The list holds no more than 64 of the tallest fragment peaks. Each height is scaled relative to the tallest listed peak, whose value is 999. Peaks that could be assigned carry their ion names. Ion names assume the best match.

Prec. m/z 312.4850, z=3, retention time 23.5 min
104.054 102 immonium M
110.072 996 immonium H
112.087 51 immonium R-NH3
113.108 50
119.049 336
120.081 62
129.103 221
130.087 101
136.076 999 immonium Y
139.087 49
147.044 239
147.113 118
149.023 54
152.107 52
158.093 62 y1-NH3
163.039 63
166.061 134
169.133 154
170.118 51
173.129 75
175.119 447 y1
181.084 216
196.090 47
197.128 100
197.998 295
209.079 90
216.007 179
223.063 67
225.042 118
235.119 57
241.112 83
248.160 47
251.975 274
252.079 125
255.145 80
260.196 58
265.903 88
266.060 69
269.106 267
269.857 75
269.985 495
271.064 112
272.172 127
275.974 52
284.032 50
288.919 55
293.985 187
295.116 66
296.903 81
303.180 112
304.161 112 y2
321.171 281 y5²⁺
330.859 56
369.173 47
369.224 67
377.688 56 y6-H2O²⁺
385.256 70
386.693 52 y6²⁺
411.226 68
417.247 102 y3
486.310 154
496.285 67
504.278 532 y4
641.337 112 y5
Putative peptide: YMHSLER (99%)
Mods: none; Calculated monoisotopic mass: 934.4331 Da; Precursor error: +0.1 ppm; Share of listed intensity explained: 40%; Order not shown by the fragments: none

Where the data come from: The protein sample was treated with trypsin for digestion. The fragmentation method was HCD, and the measurements were made on Q Exactive HF.